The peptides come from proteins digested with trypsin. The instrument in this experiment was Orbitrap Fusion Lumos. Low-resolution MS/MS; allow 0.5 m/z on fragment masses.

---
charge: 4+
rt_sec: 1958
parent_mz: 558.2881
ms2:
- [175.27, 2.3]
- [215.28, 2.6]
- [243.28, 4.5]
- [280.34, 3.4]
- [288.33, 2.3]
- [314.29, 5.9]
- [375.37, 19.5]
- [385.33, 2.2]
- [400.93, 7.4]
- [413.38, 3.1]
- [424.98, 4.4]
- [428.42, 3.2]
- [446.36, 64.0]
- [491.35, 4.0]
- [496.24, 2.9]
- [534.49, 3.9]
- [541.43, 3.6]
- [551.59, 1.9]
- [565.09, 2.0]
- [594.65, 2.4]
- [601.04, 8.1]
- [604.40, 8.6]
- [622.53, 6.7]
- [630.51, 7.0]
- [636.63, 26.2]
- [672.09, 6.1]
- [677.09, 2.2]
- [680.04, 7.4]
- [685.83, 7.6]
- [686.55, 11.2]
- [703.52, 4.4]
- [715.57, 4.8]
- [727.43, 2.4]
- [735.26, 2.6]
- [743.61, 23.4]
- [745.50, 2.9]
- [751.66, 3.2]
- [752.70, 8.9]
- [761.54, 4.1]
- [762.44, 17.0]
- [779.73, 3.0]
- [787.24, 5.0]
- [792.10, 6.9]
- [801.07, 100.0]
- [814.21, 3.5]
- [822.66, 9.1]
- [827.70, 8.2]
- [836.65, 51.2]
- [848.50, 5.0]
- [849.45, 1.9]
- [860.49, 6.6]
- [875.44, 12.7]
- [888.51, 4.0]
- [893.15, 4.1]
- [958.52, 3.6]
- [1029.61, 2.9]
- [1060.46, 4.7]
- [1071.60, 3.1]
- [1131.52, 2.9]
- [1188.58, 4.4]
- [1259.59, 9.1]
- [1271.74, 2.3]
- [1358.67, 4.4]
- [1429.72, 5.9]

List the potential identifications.
LEAVKADRDSDAVDDALASLR
Reliability: very high
Alternative assignments: nothing close

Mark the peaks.
175.27 [y1], 288.33 [y2], 375.37 [y3], 446.36 [y4], 280.34 [y5++], 630.51 [y6], 745.50 [y7], 860.49 [y8], 752.70 [y14++], 243.28 [b2], 314.29 [b3], 413.38 [b4], 601.04 [b11++], 1271.74 [b12], 636.63 [b12++], 801.07 [b15++], 836.65 [b16++], 893.15 [b17++], 428.42 [y4-H2O], 827.70 [b16-H2O++], 215.28 [a2], 385.33 [a4], 743.61 [b14++ or y14-H2O++]

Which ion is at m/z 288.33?
The signal at m/z 288.33 is annotated y2: the last 2 residues (LR), charge 1+.

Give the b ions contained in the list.
b2, b3, b4, b11, b12, b15, b16 and b17.

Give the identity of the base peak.
The peak at m/z 801.07 belongs to b15++, i.e. the first 15 residues (LEAVKADRDSDAVDD), charge 2+.